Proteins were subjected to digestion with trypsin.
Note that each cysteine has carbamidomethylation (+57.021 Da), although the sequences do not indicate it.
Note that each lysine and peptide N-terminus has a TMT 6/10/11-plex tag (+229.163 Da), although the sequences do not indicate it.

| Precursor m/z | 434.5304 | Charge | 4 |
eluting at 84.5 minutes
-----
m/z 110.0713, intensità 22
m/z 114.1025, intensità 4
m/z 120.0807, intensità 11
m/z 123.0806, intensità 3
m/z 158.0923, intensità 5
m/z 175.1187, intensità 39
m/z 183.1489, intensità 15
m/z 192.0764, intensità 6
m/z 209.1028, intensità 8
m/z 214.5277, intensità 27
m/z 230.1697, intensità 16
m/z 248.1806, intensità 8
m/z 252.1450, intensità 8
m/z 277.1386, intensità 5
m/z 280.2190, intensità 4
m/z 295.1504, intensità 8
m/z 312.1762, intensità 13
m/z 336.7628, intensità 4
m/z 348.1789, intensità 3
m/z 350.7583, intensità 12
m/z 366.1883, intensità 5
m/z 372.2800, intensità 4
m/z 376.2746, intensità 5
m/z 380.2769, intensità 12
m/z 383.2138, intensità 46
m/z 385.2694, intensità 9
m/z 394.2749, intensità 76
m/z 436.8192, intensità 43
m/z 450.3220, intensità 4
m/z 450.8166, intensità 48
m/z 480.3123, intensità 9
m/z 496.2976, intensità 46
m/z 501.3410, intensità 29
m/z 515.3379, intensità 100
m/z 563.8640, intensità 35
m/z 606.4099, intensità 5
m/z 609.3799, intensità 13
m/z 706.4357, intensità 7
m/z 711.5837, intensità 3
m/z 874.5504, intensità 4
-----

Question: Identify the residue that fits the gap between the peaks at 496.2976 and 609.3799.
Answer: The separation is 113.0823, consistent with leucine or isoleucine (L/I) at residue mass 113.0841.

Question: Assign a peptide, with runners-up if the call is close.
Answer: KLSLEPLIAHR
Reliability: 99%
Competing matches: n/a

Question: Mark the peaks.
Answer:
ion	m/z
H immonium	110.0713
y1-NH3	158.0923
y1	175.1187
AH internal	209.1028
whole tag	230.1697
y2-NH3	295.1504
y2	312.1762
b2++	350.7583
y3-NH3	366.1883
y3	383.2138
b3-H2O++	385.2694
b3++	394.2749
b4++	450.8166
y4	496.2976
b5++	515.3379
b6++	563.8640
y5	609.3799
y6	706.4357

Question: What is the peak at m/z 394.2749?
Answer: What appears at m/z 394.2749 is b3++, namely the first 3 residues (KLS), charge 2+.

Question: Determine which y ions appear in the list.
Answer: y1, y2, y3, y4, y5 and y6.

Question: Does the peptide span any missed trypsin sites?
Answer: Cleavage was missed after K1, for a total of 1.

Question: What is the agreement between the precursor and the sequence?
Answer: We calculate m/z 434.5303, so the error is +0.2 ppm.